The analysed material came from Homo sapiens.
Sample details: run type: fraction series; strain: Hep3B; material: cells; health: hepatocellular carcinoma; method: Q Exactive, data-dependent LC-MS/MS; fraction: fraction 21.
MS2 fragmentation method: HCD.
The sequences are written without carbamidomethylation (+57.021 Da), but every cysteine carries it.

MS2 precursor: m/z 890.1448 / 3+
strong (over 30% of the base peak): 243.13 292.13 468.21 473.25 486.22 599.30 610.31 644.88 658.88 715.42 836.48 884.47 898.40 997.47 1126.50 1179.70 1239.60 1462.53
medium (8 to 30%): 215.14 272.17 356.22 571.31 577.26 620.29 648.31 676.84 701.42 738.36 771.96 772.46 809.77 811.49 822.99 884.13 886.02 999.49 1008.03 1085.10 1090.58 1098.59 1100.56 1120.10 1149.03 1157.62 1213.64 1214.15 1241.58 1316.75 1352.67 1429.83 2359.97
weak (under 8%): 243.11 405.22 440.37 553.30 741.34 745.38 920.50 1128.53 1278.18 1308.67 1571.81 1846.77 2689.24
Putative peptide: IEILWRPLTGHLLEVCQHPNSR - very strong
Modified residues: only the fixed ones
Elemental formula: C119H190N36O32S
Precursor error: +2.2 ppm
Explained intensity: 63%
Taxon: Homo sapiens
Observed mass: 2667.413 Da
Residues the ladder does not order: W5-R6, P7-G10, P19-R22
Ion assignments: 473.25: y4; 658.88: b11^2+; 1126.50: y9; 898.40: y7; 1239.60: y10; 997.47: y8; 243.13: b2; 715.42: b12^2+; 610.31: y5; 884.47: prec-NH3^3+; 836.48: b14^2+; 1179.70: b10; 1100.56: y18^2+; 886.02: b15^2+; 356.22: b3; 215.14: a2; 811.49: b6; 738.36: y6; 1214.15: y20^2+ isotope; 1213.64: y20^2+; 884.13: prec-H2O^3+; 676.84: y11^2+; 1429.83: b12; 1316.75: b11; 1098.59: b18^2+; 771.96: b13^2+; 1352.67: y11; 620.29: y10^2+; 1278.18: y21^2+; 745.38: y12^2+